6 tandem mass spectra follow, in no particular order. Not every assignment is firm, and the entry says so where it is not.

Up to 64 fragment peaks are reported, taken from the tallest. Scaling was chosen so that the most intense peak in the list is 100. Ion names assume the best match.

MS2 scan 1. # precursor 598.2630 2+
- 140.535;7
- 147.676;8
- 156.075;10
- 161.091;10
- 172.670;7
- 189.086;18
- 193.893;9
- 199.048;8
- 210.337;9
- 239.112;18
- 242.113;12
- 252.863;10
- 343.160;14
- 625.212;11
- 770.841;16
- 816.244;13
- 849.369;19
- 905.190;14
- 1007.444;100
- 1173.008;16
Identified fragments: a_2 = 161.091; b_2 = 189.086; y_8 = 1007.444
Matches:
#1 TSSEEEDSRR [0.60]
#2 something else [0.40]

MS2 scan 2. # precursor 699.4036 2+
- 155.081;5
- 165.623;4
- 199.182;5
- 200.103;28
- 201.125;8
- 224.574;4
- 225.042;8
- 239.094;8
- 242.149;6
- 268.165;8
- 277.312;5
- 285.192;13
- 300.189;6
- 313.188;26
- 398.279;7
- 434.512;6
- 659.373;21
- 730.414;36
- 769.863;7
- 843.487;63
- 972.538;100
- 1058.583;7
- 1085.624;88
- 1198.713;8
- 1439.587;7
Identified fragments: int(QA) = 200.103; b_2 = 242.149; a_3 = 285.192; b_3 = 313.188; y_9 = 972.538; y_10 = 1085.624
Matches:
#1 LQALLGDLLDAQK [0.90]
PTMs: none

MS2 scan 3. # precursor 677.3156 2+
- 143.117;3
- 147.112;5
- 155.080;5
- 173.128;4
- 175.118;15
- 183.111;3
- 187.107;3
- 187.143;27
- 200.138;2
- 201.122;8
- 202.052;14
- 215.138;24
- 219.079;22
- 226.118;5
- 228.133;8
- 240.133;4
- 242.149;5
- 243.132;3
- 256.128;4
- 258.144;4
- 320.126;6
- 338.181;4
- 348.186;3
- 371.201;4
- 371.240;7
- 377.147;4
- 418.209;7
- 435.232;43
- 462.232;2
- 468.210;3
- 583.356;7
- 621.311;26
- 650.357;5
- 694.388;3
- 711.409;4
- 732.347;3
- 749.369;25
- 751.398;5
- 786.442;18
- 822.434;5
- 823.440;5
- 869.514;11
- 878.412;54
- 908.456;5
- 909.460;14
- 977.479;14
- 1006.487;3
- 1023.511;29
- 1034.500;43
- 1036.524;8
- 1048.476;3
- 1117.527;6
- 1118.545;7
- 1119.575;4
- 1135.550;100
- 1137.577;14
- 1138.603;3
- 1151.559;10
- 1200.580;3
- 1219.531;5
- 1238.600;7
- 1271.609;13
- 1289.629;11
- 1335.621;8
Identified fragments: b_2-CH4SO = 155.080; y_1 = 175.118; b_2 = 219.079; int(TGV-H2O) = 240.133; b_3-CH4SO = 256.128; int(TGV) = 258.144; b_3 = 320.126; y_2 = 338.181; b_4 = 377.147; y_3-NH3 = 418.209; y_3 = 435.232; y_4 = 621.311; y_5-NH3 = 732.347; y_5 = 749.369; y_6 = 878.412; y_7 = 977.479; y_8 = 1034.500; y_9 = 1135.550
Matches:
#1 AM(ox)TGVEQWPYR [0.99]
PTMs: oxidation on M2

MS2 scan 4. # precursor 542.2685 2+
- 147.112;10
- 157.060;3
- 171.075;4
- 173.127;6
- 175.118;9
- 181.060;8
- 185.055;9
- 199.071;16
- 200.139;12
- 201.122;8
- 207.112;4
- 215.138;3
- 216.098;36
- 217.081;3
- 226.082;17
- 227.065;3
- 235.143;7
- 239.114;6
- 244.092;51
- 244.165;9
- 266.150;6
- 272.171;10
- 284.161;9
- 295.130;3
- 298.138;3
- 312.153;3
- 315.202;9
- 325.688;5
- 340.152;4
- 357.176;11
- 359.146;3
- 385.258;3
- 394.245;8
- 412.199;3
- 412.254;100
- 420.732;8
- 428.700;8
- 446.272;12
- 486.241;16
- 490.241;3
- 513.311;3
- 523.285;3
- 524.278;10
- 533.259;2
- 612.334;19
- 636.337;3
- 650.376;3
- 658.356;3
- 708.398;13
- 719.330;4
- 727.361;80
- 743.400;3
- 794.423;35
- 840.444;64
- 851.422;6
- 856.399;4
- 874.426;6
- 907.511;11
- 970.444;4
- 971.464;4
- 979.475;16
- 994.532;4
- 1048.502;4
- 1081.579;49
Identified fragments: y_1 = 147.112; y_2-H2O = 200.139; y_2-NH3 = 201.122; a_2 = 216.098; b_2-H2O = 226.082; b_2-NH3 = 227.065; b_2 = 244.092; int(PPA) = 266.150; int(AEP) = 298.138; y_3 = 315.202; b_3-NH3 = 340.152; b_3 = 357.176; y_4-H2O = 394.245; y_4 = 412.254; y_5-H2O = 523.285; prec-H2O^2 = 533.259; y_6 = 612.334; y_7 = 727.361; y_8 = 840.444
Matches:
#1 NEIDAEPPAK [0.99]
PTMs: none

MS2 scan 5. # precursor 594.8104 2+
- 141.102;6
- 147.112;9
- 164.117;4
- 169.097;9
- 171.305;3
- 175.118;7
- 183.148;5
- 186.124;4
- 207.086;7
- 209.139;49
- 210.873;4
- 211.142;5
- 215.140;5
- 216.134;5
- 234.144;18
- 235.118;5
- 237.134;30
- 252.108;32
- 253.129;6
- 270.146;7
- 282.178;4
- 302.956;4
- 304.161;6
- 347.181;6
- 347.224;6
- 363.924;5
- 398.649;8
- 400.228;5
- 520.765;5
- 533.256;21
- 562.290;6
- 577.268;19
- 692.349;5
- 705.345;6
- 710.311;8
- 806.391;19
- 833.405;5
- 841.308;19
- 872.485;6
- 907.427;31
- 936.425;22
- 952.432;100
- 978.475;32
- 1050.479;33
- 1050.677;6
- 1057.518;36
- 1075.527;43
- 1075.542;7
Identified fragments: y_1 = 147.112; a_2 = 183.148; b_2 = 211.142; y_2-H2O = 216.134; y_2 = 234.144; int(PAT) = 270.146; b_3 = 282.178; y_5 = 533.256; y_7 = 705.345; y_8 = 806.391; y_9 = 907.427; y_10 = 978.475; y_11-H2O = 1057.518; y_11 = 1075.527
Matches:
#1 LPATTATPDSSK [0.99]
PTMs: none

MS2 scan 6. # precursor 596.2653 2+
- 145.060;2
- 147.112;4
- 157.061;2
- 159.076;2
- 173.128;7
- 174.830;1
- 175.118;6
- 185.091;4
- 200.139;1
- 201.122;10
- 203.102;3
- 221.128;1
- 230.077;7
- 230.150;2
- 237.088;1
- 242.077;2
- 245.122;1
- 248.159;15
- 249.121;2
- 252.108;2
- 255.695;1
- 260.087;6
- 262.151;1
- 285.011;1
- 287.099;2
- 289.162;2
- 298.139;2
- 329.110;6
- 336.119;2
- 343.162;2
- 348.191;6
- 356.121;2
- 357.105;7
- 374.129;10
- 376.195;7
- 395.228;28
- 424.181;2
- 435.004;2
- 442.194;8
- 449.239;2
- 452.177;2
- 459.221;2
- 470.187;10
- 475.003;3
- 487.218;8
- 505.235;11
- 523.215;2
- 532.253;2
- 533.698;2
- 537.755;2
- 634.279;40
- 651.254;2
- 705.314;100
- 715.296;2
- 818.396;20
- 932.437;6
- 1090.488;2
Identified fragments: b_2 = 145.060; y_1 = 175.118; int(DN) = 230.077; b_3-H2O = 242.077; y_2-NH3 = 245.122; b_3 = 260.087; y_2 = 262.151; int(GDN) = 287.099; int(DNL) = 343.162; b_4-H2O = 356.121; b_4-NH3 = 357.105; b_4 = 374.129; y_3 = 376.195; a_5 = 459.221; b_5-NH3 = 470.187; b_5 = 487.218; y_4 = 505.235; y_5 = 634.279; y_6 = 705.314; y_7 = 818.396; y_8 = 932.437
Matches:
#1 SGDNLAEENSR [0.99]
PTMs: none

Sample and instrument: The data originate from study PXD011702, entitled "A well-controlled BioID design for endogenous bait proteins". In terms of species, the sample is from Homo sapiens. The protein sample was treated with trypsin for digestion. The mass spectrometer used for acquisition was Q Exactive. Fragment peaks have been charge-reduced to 1+ wherever their charge could be determined.